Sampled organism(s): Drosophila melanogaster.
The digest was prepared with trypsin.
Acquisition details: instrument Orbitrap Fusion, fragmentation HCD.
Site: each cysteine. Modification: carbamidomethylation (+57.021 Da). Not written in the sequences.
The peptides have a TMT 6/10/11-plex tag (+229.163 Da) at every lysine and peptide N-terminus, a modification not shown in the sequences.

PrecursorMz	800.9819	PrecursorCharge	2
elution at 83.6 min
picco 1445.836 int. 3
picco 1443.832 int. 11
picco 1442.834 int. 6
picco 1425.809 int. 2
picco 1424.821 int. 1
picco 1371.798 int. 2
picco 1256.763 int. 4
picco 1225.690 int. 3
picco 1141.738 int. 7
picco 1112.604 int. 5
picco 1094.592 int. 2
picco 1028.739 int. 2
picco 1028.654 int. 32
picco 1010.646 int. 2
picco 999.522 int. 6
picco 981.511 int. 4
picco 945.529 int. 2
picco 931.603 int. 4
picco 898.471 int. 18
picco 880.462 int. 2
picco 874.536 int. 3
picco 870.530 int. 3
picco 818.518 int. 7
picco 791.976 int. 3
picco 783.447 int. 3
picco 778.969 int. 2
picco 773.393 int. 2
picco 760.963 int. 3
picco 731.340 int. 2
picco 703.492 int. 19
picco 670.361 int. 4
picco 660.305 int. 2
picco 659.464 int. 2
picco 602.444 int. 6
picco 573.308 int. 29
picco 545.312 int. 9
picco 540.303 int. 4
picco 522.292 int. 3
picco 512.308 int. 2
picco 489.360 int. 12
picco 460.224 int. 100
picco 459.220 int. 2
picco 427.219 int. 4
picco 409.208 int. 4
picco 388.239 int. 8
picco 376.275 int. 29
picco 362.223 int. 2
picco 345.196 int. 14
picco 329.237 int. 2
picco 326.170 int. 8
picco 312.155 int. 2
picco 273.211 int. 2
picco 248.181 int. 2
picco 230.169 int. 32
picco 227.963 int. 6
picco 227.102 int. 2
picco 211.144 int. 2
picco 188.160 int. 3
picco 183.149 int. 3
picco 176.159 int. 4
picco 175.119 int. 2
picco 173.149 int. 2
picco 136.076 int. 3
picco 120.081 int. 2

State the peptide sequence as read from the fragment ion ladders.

The precursor ion at m/z 800.9819 carries charge 2+, so its neutral mass is 1599.949 Da.

The y series goes from the C-terminus, and its starting value is water plus a proton (19.018):
y1 376.275: +357.257 = K(+229.16)
y2 489.360: +113.085 = L/I
y3 602.444: +113.084 = L/I
y4 703.492: +101.048 = T
y5 818.518: +115.026 = D
y6 931.603: +113.085 = L/I
y7 1028.654: +97.051 = P
y8 1141.738: +113.084 = L/I
y9 1256.763: +115.025 = D
Intact peptide (MH+) less the final y ion: 344.19 = D with the terminal +229.16

b ladder from the N-terminus, baseline proton = 1.007:
b1 345.196: +344.189 = D with the terminal +229.16
b2 460.224: +115.028 = D
b3 573.308: +113.084 = L/I
b4 670.361: +97.053 = P
b5 783.447: +113.086 = L/I
b6 898.471: +115.024 = D
b7 999.522: +101.051 = T
b8 1112.604: +113.082 = L/I
b9 1225.690: +113.086 = L/I
From the last b ion to the whole peptide (MH+ - H2O): 357.26 = K(+229.16)

The matching sequence is DDIPLDTLLK, which has a calculated mass of 1599.949 Da. The masses do not tell L from I, so that choice is not read from the ladders.

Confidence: 99%
Annotation: 183.149 is int. IP-CO | 211.144 is int. IP | 230.169 is intact tag | 326.170 is int. DIP | 345.196 is b(1) | 376.275 is y(1) | 427.219 is int. PLDT | 460.224 is b(2) | 489.360 is y(2) | 540.303 is int. PLDTL | 545.312 is a(3) | 573.308 is b(3) | 602.444 is y(3) | 670.361 is b(4) | 703.492 is y(4) | 783.447 is b(5) | 791.976 is precursor-H2O++ | 818.518 is y(5) | 880.462 is b(6)-H2O | 898.471 is b(6) | 931.603 is y(6) | 981.511 is b(7)-H2O | 999.522 is b(7) | 1010.646 is y(7)-H2O | 1028.654 is y(7) | 1094.592 is b(8)-H2O | 1112.604 is b(8) | 1141.738 is y(8) | 1225.690 is b(9) | 1256.763 is y(9)